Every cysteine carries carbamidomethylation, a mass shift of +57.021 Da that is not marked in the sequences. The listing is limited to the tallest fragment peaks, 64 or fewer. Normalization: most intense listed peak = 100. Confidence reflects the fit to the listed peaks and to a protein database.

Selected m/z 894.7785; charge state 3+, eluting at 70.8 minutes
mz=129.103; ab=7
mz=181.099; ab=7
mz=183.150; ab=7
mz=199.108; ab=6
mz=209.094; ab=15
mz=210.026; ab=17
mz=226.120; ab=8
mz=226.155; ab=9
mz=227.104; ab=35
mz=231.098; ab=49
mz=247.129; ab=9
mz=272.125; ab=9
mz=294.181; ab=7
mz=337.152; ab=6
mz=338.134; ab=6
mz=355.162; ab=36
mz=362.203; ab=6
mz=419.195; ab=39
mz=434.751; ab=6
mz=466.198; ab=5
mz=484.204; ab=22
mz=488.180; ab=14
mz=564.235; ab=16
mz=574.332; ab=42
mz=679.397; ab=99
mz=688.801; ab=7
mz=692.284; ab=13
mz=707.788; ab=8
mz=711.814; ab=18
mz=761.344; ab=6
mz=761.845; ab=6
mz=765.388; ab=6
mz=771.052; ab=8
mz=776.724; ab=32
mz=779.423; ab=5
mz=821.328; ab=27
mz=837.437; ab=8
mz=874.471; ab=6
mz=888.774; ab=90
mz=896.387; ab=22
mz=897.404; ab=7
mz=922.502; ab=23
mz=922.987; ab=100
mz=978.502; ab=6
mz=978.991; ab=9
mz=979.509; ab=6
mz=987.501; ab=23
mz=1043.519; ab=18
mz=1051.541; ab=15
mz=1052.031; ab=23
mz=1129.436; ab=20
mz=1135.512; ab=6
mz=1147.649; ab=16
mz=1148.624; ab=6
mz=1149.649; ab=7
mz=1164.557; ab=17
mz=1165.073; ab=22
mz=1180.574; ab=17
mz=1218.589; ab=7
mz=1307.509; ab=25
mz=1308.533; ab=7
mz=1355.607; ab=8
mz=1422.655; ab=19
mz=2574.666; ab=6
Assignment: QPEPEQEPGMSDPLPKPLRDPLPD
ID confidence: strong, 90%
Calculated mass: 2681.3007 Da
Precursor mass error: +4.8 ppm
Intensity explained: 65%
Protein: Pulmonary surfactant-associated protein B (SFTPB, P07988)
Species: Homo sapiens
Specificity: one end was not made by the enzyme
Marked peaks:
m/z 199.11: internal PE-CO
m/z 209.09: b2-NH3
m/z 226.12: b2
m/z 226.16: internal PK
m/z 227.10: internal PE
m/z 231.10: y2
m/z 337.15: b3-H2O
m/z 338.13: b3-NH3
m/z 355.16: b3
m/z 484.20: internal EPEQ
m/z 488.18: internal PGMSD
m/z 564.24: b5-NH3
m/z 574.33: y10++
m/z 679.40: y12++
m/z 692.28: b6-NH3
m/z 776.72: y21+++
m/z 821.33: b7-NH3
m/z 837.44: y15-NH3++
m/z 874.47: y16++
m/z 888.77: precursor-H2O+++
m/z 922.50: y8
m/z 922.99: y17++
m/z 978.50: y18-H2O++
m/z 978.99: y18-NH3++
m/z 987.50: y18++
m/z 1051.54: y19++
m/z 1147.65: y10
m/z 1307.51: b12-H2O

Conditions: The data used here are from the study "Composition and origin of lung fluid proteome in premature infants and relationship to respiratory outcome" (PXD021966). The sample originates from Homo sapiens. Sample conditions: material: tracheal aspirate; clinical group: intubated premature infant with lung injury. For digestion, trypsin was used. Measured on Q Exactive (HCD).